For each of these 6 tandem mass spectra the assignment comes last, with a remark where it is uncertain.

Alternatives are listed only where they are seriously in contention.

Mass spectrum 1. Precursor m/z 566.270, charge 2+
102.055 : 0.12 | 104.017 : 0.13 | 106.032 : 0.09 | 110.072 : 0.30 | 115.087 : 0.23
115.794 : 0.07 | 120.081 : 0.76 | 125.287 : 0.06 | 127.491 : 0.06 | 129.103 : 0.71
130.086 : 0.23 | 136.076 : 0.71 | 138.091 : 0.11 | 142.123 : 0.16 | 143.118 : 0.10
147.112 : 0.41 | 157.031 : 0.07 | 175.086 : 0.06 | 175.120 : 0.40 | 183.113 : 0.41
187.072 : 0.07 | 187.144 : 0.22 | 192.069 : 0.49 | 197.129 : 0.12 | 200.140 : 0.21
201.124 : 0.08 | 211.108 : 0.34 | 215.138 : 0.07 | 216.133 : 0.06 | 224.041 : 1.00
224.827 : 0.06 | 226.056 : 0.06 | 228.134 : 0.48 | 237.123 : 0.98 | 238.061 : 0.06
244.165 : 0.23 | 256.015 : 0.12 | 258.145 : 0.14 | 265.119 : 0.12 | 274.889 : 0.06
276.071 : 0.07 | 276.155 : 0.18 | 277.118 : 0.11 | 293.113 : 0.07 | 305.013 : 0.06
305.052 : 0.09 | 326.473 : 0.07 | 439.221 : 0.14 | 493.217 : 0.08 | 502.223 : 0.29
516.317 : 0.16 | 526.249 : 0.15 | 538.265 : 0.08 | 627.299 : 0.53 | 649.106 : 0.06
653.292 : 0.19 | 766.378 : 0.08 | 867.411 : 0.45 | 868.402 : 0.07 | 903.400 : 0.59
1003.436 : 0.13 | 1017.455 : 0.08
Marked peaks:
175.120  y1 +R
538.265  y4 +YAE
653.292  y5 +D
766.378  y6 +L
265.119  b2 +TY
237.123  a2
102.055  immonium E
136.076  immonium Y
Interpretation: TYTLDYAER
Match confidence: 0.95
Other possibilities: -
Elemental formula: C50H74N12O18
Source protein: Putative formate dehydrogenase YrhE (yrhE, Q795Y4)
Residues: 518-526
Another precursor seems to contribute: LNFETSYEK, 2+, precursor 565.77. Ions: y1 147.112, b2 228.134, y2 276.155, y3 439.221, y4 526.249, y5 627.299, y8 1017.455

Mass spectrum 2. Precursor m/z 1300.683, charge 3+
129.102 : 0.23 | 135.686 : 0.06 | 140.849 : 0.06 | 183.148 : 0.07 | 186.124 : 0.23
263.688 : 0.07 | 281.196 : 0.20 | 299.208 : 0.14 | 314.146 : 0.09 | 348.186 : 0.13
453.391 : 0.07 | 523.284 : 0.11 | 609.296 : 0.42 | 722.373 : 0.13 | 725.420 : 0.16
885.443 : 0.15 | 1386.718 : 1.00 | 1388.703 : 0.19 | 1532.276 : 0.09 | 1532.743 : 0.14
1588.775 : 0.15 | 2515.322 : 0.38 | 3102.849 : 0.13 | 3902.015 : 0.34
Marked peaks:
348.186  y3 +NSK
609.296  y6 +GGF
722.373  y7 +L
885.443  y8 +Y
1386.718  y12
186.124  b2 +GK
299.208  b3 +L
725.420  b8
129.102  y1-H2O
281.196  b3-H2O
314.146  int(GANA)
Interpretation: GKLGANAILGVSMAC[+71.0371]ARAAADFLQIPLYQYLGGFNSK
Match confidence: 0.60
Other possibilities: -

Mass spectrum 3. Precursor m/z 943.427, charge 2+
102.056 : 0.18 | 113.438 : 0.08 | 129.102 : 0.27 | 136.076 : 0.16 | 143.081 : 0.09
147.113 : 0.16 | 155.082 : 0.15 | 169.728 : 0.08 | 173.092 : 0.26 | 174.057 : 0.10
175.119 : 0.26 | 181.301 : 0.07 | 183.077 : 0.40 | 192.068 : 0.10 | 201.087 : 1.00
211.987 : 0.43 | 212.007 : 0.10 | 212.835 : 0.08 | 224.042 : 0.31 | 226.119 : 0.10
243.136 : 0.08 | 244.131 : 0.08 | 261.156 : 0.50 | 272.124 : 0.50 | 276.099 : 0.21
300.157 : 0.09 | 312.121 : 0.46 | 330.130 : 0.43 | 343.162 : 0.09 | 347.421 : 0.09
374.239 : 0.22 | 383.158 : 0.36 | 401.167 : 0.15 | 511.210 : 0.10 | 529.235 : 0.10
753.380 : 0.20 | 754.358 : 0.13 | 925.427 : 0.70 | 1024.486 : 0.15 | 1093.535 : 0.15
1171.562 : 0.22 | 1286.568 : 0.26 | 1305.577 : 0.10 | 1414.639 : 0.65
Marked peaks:
147.113  y1 +K
261.156  y2 +N
374.239  y3 +I
753.380  y6 +TDY
925.427  y8 +GD
1024.486  y9 +V
1171.562  y10 +F
1286.568  y11 +D
1414.639  y13 +GA
201.087  b2 +EA
330.130  b3 +E
401.167  b4 +A
129.102  y1-H2O
244.131  y2-NH3
183.077  b2-H2O
312.121  b3-H2O
383.158  b4-H2O
511.210  b6-H2O
102.056  a1
173.092  a2
143.081  int(AA)
272.124  int(AEA)
343.162  int(AEAA)
136.076  immonium Y
Interpretation: EAEAAGADFVGDTDYINK
Match confidence: 0.99
Other possibilities: -
Elemental formula: C81H120N20O32
Source protein: Large ribosomal subunit protein uL1 (rplA, Q06797)
Residues: 86-103

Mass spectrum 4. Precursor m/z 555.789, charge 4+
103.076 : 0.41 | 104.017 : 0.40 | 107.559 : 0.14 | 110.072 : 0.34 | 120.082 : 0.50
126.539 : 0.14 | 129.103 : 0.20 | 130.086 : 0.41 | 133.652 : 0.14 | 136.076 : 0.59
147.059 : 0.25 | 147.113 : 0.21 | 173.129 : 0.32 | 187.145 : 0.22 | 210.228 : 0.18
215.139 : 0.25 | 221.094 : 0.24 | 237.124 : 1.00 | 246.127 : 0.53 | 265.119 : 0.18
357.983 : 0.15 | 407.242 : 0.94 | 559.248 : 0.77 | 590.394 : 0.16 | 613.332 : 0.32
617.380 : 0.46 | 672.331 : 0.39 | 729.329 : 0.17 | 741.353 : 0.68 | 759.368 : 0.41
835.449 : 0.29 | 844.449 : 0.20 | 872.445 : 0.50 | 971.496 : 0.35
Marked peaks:
147.113  y1 +K
613.332  y5
971.496  y9
559.248  b5
672.331  b6 +L
759.368  b7 +S
872.445  b8 +I
129.103  y1-H2O
130.086  y1-NH3
741.353  b7-H2O
844.449  a8
187.145  int(IT-CO)
215.139  int(IT)
221.094  int(YG)
237.124  int(TY-CO)
265.119  int(TY)
110.072  immonium H
136.076  immonium Y
Interpretation: REGTDLSIITYGAMVHESLK
Match confidence: 0.90
Other possibilities: -
Elemental formula: C96H158N26O32S
Source protein: Pyruvate dehydrogenase E1 component subunit beta (pdhB, P21882)
Residues: 200-219

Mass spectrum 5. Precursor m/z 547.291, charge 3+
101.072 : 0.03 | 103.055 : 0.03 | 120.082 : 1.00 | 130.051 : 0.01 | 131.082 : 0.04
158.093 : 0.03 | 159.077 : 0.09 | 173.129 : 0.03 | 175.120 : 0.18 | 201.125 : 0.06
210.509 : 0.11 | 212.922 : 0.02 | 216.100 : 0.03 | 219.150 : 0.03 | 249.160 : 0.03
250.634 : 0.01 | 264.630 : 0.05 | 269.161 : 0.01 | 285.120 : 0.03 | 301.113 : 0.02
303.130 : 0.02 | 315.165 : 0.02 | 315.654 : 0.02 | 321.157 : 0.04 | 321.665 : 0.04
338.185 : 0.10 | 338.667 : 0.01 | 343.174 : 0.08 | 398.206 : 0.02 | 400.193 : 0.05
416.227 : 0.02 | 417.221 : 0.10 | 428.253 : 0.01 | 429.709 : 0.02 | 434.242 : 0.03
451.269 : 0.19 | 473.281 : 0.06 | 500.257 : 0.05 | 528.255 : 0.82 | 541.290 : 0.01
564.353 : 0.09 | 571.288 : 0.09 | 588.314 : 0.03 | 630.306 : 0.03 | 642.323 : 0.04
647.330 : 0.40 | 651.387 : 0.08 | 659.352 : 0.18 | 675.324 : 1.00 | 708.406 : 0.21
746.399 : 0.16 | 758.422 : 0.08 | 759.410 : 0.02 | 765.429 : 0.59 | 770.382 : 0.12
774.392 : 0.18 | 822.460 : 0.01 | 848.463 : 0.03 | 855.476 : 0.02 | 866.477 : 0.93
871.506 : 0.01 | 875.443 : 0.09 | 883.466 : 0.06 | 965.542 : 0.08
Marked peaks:
175.120  y1 +R
338.185  y2 +Y
451.269  y3 +L
564.353  y4 +I
651.387  y5 +S
708.406  y6 +G
765.429  y7 +G
866.477  y8 +T
965.542  y9 +V
343.174  b3 +RAD
400.193  b4 +G
528.255  b5 +Q
264.630  b5^2+
675.324  b6 +F
774.392  b7 +V
875.443  b8 +T
158.093  y1-NH3
321.157  y2-NH3
434.242  y3-NH3
848.463  y8-H2O
429.709  b8-NH3^2+
500.257  a5
647.330  a6
746.399  a7
541.290  parent-H2O^3+
131.082  int(TG-CO)
159.077  int(TG)
173.129  int(VT-CO)
201.125  int(VT)
216.100  int(TGG)
301.113  int(DGQ)
303.130  int(TGGS)
315.165  int(VTGG)
101.072  immonium Q
120.082  immonium F
Interpretation: RADGQFVTGGSILYR
Match confidence: 0.99
Other possibilities: -
Elemental formula: C72H114N22O22
Source protein: Large ribosomal subunit protein bL27 (rpmA, P05657)
Residues: 33-47

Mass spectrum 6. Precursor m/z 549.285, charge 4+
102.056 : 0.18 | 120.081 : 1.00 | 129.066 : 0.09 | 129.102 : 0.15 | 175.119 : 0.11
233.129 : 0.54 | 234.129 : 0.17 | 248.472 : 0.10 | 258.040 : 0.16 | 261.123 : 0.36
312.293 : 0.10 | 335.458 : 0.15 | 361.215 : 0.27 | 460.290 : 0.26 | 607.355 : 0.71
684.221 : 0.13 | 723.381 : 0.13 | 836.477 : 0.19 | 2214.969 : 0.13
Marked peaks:
175.119  y1 +R
361.215  y3 +VS
460.290  y4 +V
607.355  y5 +F
102.056  a1
120.081  immonium F
Interpretation: EMAETLRDVIDSNIFVVSR
Match confidence: 0.60
Other possibilities: -

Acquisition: Sample origin: Bacillus subtilis subsp. subtilis str. 168. Protein digestion was performed with trypsin. The measurements were made on Q Exactive.